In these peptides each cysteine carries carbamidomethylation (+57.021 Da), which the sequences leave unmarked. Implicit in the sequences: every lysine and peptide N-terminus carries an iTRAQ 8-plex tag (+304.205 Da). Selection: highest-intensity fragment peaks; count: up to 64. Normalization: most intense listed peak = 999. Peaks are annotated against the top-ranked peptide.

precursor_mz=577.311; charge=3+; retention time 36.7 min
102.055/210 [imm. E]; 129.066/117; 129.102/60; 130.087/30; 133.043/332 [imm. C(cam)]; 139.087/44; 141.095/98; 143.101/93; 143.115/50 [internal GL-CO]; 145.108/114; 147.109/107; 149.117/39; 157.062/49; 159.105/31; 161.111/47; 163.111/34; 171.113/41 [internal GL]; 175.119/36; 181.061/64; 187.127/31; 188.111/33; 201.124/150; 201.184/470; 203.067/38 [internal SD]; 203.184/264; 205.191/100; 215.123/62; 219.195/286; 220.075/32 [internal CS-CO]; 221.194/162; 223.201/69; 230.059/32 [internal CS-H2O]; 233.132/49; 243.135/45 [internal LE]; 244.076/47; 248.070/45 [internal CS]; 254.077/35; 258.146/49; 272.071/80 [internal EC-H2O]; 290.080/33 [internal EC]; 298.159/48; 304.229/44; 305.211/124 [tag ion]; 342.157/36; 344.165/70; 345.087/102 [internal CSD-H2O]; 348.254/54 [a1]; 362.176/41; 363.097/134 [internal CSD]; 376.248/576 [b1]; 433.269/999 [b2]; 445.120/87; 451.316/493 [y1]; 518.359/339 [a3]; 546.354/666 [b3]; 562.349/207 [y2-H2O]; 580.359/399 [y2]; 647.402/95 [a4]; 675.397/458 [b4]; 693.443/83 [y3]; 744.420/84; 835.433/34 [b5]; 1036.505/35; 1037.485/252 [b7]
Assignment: AGLECSDIEK
ID confidence: secure
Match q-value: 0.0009
Protein match: Kalirin (Kalrn, P97924)
Position in protein: 2052-2061
Order taken from the database: S6-D7

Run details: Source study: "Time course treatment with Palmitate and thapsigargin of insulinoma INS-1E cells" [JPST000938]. Sample source (organism): Rattus rattus. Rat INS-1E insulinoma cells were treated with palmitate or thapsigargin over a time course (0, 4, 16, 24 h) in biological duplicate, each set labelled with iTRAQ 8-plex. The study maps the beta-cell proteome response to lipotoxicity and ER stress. Digestion enzyme: trypsin. Instrument and fragmentation method: LTQ Orbitrap Velos, HCD.